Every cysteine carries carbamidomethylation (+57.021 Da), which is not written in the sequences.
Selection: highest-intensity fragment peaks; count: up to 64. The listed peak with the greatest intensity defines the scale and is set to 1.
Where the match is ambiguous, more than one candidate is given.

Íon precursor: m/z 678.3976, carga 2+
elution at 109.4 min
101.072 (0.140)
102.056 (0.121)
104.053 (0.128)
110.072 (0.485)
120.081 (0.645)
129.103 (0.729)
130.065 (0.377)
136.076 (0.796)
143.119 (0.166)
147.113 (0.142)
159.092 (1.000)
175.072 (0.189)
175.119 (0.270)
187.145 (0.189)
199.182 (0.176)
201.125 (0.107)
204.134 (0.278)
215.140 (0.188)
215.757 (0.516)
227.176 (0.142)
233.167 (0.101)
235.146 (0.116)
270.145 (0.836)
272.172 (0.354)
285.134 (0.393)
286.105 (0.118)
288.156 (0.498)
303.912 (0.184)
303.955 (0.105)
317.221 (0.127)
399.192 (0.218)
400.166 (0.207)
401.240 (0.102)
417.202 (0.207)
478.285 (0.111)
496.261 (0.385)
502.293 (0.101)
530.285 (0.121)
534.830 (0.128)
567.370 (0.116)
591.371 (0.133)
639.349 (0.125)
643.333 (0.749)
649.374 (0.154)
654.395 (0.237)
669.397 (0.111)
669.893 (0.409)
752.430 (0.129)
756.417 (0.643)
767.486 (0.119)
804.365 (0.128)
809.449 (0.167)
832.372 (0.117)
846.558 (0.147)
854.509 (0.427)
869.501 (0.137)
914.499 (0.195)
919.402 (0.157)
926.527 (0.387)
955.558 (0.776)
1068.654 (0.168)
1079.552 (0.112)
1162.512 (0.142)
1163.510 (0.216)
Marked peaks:
y1 +K 147.113
y2 +G 204.134
y3 +L 317.221
y5 +HL 567.370
y6 +S 654.395
y7 +L 767.486
y8 +S 854.509
y9 +T 955.558
y9++ 478.285
y10 +L 1068.654
y10++ 534.830
y11++ +L 591.371
b2 +SS 175.072
b3 +L 288.156
b4 +L 401.240
b5 +T 502.293
y1-H2O 129.103
b3-H2O 270.145
prec-H2O++ 669.397
prec-NH3++ 669.893
immonium H 110.072
Leading candidate: SSLLTSLSHLLGK (confident, 99%)
Formula: C60H106N16O19
Monoisotopic mass: 1354.7820 Da
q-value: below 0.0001
Residues the ladder does not order: H9-L10
Probably mixed in: FHDFLGDSWGILFSHPR (3+, m/z 677.67): y1 175.119, y2 272.172, b2 285.134, b3 400.166, y5 643.333, y6 756.417, b7 832.372, y7 869.501, b8 919.402, y8 926.527

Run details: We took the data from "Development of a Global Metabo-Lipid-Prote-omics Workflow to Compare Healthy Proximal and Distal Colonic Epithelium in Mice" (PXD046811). Sample origin: Mus musculus. Recorded for this sample: genotype: wild type; health: healthy. Protein cleavage by trypsin. For these measurements the instrument was Q Exactive HF-X and fragmentation was done by HCD.